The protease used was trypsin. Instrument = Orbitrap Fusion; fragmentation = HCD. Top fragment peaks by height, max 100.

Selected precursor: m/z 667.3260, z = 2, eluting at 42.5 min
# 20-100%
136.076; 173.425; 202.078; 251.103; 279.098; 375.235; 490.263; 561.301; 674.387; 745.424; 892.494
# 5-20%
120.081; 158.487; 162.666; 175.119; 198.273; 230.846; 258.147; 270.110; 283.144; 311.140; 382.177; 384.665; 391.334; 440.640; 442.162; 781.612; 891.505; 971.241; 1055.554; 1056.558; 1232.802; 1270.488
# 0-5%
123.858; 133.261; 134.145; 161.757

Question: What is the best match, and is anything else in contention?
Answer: DYYFALAN(+0.98)TVR
How sure: high, 99%
Close rivals: none found

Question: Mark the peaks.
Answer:
immonium F	120.081
immonium Y	136.076
y1	175.119
a2	251.103
b2	279.098
int. YF-CO	283.144
int. YF	311.140
y3	375.235
int. YFA	382.177
b3	442.162
y4	490.263
y5	561.301
y6	674.387
y7	745.424
y8	892.494
y9	1055.554

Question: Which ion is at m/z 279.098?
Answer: m/z 279.098 is b2: the first 2 residues (DY), charge 1+.

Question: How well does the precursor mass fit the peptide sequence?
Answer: The m/z calculates to 667.3248, so the error is +1.8 ppm.